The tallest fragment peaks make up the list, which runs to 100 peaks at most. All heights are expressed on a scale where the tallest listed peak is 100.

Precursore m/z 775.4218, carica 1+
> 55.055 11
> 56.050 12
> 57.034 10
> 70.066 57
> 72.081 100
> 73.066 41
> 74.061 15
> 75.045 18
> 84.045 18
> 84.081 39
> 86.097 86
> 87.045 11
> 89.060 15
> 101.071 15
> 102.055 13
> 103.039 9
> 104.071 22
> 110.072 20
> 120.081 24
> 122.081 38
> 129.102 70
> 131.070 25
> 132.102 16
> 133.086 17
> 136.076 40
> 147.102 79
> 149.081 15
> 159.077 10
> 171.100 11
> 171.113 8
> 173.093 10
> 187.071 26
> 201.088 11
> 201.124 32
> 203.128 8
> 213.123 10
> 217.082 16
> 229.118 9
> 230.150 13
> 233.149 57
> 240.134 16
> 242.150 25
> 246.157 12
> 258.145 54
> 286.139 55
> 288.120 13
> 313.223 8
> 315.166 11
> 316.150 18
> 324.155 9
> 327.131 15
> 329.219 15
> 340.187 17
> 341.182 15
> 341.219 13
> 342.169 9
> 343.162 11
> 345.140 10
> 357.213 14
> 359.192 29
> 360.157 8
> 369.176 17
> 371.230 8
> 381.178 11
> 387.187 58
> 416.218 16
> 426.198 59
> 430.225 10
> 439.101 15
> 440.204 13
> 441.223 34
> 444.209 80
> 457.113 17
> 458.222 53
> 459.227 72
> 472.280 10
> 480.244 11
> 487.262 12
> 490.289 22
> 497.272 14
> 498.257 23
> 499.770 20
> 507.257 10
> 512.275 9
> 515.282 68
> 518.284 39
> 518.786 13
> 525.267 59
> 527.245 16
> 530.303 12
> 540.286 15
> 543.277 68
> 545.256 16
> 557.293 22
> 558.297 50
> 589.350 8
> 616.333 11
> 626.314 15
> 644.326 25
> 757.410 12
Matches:
1) GEVTGVTL [likely]
2) EKEGVTL [long shot]
Peak annotations for the first candidate: 72.081 is imm V; 74.061 is imm T; 84.045 is imm E-H2O; 86.097 is imm L/I; 102.055 is imm E; 132.102 is y1; 159.077 is a2; 187.071 is b2; 233.149 is y2; 258.145 is a3; 286.139 is b3; 357.213 is internal VTGV; 359.192 is a4; 369.176 is b4-H2O; 371.230 is y4-H2O; 387.187 is b4; 426.198 is b5-H2O; 444.209 is b5; 472.280 is y5-H2O; 490.289 is y5; 515.282 is a6; 525.267 is b6-H2O; 543.277 is b6; 589.350 is y6; 616.333 is a7; 626.314 is b7-H2O; 644.326 is b7; 757.410 is precursor-H2O

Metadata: Source species: Homo sapiens. The sample: strain: HMy2.C1R transfected with HLA-B*40:02; material: B lymphoblastoid cells; extract: HLA class I-bound peptides (W6/32 immunoaffinity, acid elution). Protease treatment was omitted before the peptides were measured. Instrument used: Q Exactive. Fragmentation used: HCD.